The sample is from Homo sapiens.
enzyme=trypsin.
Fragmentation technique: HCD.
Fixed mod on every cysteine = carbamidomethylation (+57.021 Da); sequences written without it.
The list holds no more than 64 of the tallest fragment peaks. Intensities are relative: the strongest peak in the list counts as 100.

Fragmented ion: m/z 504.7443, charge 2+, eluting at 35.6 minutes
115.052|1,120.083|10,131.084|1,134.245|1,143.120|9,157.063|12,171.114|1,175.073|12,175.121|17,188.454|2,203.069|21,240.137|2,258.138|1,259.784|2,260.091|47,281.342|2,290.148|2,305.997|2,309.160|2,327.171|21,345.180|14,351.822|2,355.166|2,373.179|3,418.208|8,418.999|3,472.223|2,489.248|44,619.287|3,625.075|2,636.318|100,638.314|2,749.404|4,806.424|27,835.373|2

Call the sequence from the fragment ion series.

Converting the precursor at m/z 504.7443 (2+) to neutral mass gives 1007.474 Da.

From a start of water plus a proton (19.018), the y ions read from the C-terminal end:
y1 175.121: +156.103 = R
y2 290.148: +115.027 = D
y3 418.208: +128.060 = Q
y4 489.248: +71.040 = A
y5 636.318: +147.070 = F
y6 749.404: +113.086 = L/I
y7 806.424: +57.020 = G
Taking the last y ion from MH+ leaves 202.06 = possibly D + S

The b series goes from the N-terminus, and its starting value is a proton (1.007):
b2 203.069: +202.062 = possibly A + M, or D + S
b3 260.091: +57.022 = G
b4 373.179: +113.088 = L/I

So far the sequence reads [gap 202.062]GLFAQDR, with masses in place of the unread parts. Each L may be isoleucine.

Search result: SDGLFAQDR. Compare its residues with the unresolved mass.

Gap 202.062 -> SD (202.059)
Its calculated mass is 1007.467 Da, and the precursor gives 1007.474.

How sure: confident, 99%
Explained peaks: 120.083: imm F | 143.120: internal GL-CO | 171.114: internal GL | 175.073: a2 | 175.121: y1 | 203.069: b2 | 260.091: b3 | 290.148: y2 | 345.180: a4 | 355.166: b4-H2O | 373.179: b4 | 418.208: y3 | 472.223: y4-NH3 | 489.248: y4 | 619.287: y5-NH3 | 636.318: y5 | 749.404: y6 | 806.424: y7